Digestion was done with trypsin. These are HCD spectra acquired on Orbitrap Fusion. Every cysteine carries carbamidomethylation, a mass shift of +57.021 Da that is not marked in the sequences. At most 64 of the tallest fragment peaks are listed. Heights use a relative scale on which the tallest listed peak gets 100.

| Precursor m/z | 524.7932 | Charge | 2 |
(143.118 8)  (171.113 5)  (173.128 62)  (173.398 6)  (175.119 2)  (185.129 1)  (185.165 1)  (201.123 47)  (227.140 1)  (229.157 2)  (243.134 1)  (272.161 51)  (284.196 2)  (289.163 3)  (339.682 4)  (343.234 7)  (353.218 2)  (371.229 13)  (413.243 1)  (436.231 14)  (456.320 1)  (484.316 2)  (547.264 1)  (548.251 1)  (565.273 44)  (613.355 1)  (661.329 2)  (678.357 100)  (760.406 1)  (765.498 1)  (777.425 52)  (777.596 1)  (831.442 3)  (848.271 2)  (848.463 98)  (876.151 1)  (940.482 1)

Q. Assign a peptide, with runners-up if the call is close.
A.
1) SLAVIEFNR | secure

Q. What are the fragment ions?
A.
int(AV-CO) 143.118
int(AV) 171.113
a2 173.128
y1 175.119
int(LA) 185.129
b2 201.123
int(IE) 243.134
b3 272.161
int(LAV) 284.196
y2 289.163
y5^2+ 339.682
a4 343.234
b4-H2O 353.218
b4 371.229
int(AVIE) 413.243
y3 436.231
a5 456.320
b5 484.316
y4-H2O 547.264
y4-NH3 548.251
y4 565.273
b6 613.355
y5-NH3 661.329
y5 678.357
y6-NH3 760.406
y6 777.425
y7-NH3 831.442
y7 848.463

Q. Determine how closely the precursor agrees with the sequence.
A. With a calculated m/z of 524.7929, the error comes to +0.5 ppm.